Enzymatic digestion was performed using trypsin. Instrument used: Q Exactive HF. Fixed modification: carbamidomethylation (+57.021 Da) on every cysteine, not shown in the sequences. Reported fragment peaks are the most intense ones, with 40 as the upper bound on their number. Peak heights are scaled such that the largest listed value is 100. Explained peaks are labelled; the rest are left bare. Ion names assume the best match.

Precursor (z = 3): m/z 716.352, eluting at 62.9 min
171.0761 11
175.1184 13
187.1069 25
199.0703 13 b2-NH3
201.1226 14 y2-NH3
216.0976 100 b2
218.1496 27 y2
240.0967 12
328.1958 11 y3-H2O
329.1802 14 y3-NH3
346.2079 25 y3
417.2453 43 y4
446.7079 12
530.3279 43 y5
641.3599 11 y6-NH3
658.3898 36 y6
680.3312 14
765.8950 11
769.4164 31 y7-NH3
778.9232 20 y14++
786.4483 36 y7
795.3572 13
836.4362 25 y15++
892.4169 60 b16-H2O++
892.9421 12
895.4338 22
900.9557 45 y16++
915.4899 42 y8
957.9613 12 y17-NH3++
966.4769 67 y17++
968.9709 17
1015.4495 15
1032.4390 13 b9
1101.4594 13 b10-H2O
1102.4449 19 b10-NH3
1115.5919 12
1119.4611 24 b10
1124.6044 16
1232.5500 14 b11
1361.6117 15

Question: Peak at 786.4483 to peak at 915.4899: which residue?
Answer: Gap 129.0416: glutamate (E), residue mass 129.0426.

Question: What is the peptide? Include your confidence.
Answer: TNMEDDRVASLEQQLAQAK
How sure: near certain, 99%